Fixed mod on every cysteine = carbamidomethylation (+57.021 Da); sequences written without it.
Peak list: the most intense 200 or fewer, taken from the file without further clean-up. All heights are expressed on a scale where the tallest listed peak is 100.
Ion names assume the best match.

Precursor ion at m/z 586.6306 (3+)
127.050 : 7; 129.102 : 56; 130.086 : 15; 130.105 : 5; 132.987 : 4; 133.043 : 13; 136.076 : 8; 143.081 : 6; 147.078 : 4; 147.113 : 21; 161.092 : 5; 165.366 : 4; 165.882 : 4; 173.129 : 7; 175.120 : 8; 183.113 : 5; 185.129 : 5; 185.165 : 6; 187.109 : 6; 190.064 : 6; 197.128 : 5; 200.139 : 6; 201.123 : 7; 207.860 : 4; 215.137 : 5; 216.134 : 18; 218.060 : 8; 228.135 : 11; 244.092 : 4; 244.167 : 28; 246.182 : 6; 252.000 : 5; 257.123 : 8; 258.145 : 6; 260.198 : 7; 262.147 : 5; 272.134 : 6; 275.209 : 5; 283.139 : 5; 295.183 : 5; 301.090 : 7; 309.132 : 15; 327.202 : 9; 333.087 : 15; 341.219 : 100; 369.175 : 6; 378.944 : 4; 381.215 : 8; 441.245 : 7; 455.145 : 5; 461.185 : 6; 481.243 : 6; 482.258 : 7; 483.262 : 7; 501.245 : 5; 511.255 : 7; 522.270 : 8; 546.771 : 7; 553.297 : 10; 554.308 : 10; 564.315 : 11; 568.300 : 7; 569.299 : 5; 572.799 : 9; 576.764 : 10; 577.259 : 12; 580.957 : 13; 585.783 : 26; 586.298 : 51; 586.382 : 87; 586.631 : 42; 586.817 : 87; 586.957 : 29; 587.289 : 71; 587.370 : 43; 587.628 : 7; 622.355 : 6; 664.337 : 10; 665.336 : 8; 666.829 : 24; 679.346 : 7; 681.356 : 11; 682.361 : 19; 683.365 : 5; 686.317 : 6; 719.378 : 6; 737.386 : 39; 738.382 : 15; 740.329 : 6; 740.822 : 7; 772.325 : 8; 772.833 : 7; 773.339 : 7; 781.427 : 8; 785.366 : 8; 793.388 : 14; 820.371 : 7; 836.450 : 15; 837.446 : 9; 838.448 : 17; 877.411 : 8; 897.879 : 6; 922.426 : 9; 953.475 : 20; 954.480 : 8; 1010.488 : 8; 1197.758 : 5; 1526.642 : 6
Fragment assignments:
y1 147.113
y2 275.209
y5 564.315
y6 679.346
y7 793.388
y8 922.426
y9(2+) 511.255
y12(2+) 666.829
b5(2+) 262.147
b6 622.355
b7 737.386
b8 836.450
y1-H2O 129.102
y1-NH3 130.086
b7-H2O 719.378
a2 183.113
precursor-NH3(3+) 580.957
precursor(3+) 586.631
y1-H2O isotope 130.105
First choice: [-17.0265]-QVSKPVDVENDAAM[+15.9949]KK (very high)
Precursor mass error: +1.9 ppm; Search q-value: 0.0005; Species: Saccharomyces cerevisiae; Observed mass: 1756.870 Da; Order taken from the database: Q1-K4, A12-M14
Probably mixed in: CGDGVQATSFK (2+, m/z 585.27): b2 218.060, b3 333.087, y3 381.215, y4 482.258, y5 553.297, y6 681.356, y8 837.446

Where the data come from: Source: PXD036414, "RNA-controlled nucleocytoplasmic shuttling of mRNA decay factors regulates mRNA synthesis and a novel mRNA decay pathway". The sample material stems from Saccharomyces cerevisiae. Sample details: treatment: anti-FLAG pull-down (bait Xrn1-FLAG); extract: SDS-PAGE in-gel tryptic digest. Proteolytic enzyme: trypsin. Run on Q Exactive, fragmented with HCD.